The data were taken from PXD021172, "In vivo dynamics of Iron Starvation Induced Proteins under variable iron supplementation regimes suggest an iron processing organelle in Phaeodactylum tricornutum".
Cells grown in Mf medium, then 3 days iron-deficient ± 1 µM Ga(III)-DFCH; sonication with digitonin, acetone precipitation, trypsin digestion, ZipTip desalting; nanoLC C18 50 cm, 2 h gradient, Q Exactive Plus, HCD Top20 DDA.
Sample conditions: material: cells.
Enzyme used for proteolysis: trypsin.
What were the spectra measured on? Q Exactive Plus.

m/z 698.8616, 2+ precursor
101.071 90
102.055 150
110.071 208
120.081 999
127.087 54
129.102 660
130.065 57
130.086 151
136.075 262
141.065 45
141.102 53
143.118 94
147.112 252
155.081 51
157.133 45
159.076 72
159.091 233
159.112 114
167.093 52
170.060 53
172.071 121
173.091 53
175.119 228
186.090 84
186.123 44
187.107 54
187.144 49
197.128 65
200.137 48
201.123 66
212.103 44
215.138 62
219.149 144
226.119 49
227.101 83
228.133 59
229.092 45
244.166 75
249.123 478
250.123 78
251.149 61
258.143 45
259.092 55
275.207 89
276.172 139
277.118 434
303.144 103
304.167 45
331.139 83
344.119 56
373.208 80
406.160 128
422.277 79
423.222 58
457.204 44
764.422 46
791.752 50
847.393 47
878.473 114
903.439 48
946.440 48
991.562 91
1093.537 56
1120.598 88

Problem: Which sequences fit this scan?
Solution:
#1 FEELNNDLFKK	confident, 99%

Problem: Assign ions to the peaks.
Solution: 102.055 imm. E | 120.081 imm. F | 129.102 y1-H2O | 130.086 y1-NH3 | 147.112 y1 | 249.123 a2 | 275.207 y2 | 277.118 b2 | 344.119 internal-NND | 406.160 b3 | 422.277 y3 | 457.204 internal-LNND | 764.422 y6 | 878.473 y7 | 991.562 y8 | 1120.598 y9

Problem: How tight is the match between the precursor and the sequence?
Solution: Calc. m/z 698.8590, error +3.7 ppm.

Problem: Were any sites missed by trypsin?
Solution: The number of missed sites is 1: after K10.

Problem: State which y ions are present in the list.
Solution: y1, y2, y3, y6, y7, y8 and y9.

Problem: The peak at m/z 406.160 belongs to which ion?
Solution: Ion: b3. m/z: 406.160. Corresponds to the first 3 residues (FEE), charge 1+.